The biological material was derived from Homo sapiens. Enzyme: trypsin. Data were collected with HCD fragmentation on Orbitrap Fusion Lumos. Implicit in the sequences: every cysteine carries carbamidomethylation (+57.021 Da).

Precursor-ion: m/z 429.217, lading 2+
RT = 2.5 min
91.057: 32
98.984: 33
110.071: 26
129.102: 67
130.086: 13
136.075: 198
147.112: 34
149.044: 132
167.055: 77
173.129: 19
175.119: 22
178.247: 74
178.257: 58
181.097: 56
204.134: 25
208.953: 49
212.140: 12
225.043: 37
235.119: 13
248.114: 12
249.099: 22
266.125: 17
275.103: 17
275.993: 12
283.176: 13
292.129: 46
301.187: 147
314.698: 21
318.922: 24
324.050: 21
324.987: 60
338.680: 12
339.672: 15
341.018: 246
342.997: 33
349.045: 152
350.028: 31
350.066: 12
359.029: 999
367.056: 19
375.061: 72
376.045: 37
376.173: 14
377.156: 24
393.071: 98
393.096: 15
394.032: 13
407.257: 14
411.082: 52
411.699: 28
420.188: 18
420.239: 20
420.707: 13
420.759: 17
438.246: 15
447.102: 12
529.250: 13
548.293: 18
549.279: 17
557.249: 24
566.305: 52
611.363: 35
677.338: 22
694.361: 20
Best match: YQQHPGK (confident)
Modifications: none
Elemental formula: C38H56N12O11
Explained intensity: 22%
Cleavage: one end was not made by the enzyme
Residues the ladder does not order: none
Peaks accounted for: y1 147.11, y2 204.13, y3 301.19, y4 438.25, y5 566.31, y6 694.36, b2 292.13, b3 420.19, b4 557.25, y1-H2O 129.10, y1-NH3 130.09, y3-H2O 283.18, y4-H2O 420.24, y5-NH3 549.28, y6-NH3 677.34, b2-NH3 275.10, a4 529.25, parent-NH3^2 420.71, H immonium 110.07, Y immonium 136.08